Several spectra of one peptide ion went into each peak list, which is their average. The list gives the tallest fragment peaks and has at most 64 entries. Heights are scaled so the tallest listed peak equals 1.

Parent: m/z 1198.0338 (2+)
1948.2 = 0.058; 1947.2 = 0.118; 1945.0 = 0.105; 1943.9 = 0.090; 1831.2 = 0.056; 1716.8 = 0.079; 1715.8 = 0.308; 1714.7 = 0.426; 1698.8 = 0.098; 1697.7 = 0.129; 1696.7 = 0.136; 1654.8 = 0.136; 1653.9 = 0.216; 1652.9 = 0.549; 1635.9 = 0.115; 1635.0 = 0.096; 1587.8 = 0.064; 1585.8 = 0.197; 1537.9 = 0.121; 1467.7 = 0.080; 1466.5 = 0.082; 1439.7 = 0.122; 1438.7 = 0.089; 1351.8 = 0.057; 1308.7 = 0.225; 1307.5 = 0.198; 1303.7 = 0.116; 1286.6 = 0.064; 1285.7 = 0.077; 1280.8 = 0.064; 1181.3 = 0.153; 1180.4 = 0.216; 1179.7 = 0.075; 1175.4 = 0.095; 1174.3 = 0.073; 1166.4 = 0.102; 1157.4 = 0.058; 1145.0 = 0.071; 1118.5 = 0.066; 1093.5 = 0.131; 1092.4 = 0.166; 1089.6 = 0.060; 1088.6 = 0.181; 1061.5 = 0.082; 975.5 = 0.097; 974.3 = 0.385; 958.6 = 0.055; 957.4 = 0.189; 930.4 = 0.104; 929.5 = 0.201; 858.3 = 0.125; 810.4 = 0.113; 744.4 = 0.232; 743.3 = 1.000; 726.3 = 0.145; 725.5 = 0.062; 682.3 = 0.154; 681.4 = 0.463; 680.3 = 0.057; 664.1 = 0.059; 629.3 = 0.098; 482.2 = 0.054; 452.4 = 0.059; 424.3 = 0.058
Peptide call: [iTRAQ8plex]-FNDEFMSQYADNFGYSR
Match confidence: firm
PTMs: an iTRAQ 8-plex tag on the N-terminus
Formula: C100[13C]7H147N26[15N]O34S
Calculated mass: 2394.0530 Da
Matched intensity: 70%
Protein: Glutamate--glyoxylate aminotransferase 2 (GGAT2, Q9S7E9)
Residues: 464-480
Taxon: Arabidopsis thaliana
Explained peaks: {"y4": 482.2, "y5": 629.3, "y6": 743.3, "y7": 858.3, "y9": 1092.4, "y11": 1307.5, "y12": 1438.7, "y13": 1585.8, "y14": 1714.7, "y16": 1943.9, "b1": 452.4, "b3": 681.4, "b4": 810.4, "b5": 957.4, "b6": 1088.6, "b7": 1175.4, "b8": 1303.7, "b9": 1466.5, "b10": 1537.9, "b11": 1652.9, "y6-H2O": 725.5, "y6-NH3": 726.3, "y14-H2O": 1696.7, "b3-NH3": 664.1, "b7-H2O": 1157.4, "b8-H2O": 1285.7, "a1": 424.3, "y8 or a5": 929.5, "b3 13C": 682.3, "y6 13C": 744.4, "b5 13C": 958.6, "b6 13C": 1089.6, "y9 13C": 1093.5, "b9 13C": 1467.7, "b11 13C": 1653.9, "y14-H2O 13C": 1697.7, "y14 13C": 1715.8, "y16 13C": 1945.0}

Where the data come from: Species of origin: Arabidopsis thaliana. Peptides were fragmented with CID. Fragment tolerance: 0.5 m/z.